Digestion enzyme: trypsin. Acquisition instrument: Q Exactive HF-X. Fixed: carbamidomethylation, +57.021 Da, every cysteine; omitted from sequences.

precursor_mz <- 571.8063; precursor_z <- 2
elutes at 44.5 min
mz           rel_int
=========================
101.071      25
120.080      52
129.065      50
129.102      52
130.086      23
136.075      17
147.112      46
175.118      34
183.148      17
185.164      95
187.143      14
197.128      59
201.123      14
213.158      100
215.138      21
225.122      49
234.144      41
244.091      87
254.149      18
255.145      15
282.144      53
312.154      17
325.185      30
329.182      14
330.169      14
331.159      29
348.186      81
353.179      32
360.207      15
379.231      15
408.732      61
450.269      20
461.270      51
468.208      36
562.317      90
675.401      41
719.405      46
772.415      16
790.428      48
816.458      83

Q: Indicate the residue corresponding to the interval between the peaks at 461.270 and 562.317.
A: The residue matching the gap of 101.047 is threonine (T), residue mass 101.048.

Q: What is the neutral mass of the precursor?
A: The neutral mass is 1141.598 Da, from (m/z − 1.00728) × 2.

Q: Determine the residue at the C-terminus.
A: That is lysine (K).

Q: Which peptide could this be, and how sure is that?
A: (pyro)-QIGADLTINSK (0.99)

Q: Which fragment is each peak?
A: {"101.07": "imm Q", "129.07": "internal GA", "129.10": "y1-H2O", "130.09": "y1-NH3", "147.11": "y1", "187.14": "internal LT-CO", "197.13": "a2", "215.14": "internal LT", "225.12": "b2", "234.14": "y2", "244.09": "internal GAD", "254.15": "a3", "282.14": "b3", "325.19": "a4", "329.18": "internal TIN", "331.16": "y3-NH3", "348.19": "y3", "353.18": "b4", "461.27": "y4", "468.21": "b5", "562.32": "y5", "675.40": "y6", "772.42": "y7-H2O", "790.43": "y7"}

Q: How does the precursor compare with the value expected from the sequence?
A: Calculated m/z: 571.8062; error: +0.1 ppm.

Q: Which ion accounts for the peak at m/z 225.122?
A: You are looking at b2 at m/z 225.122, which corresponds to the first 2 residues (QI), charge 1+.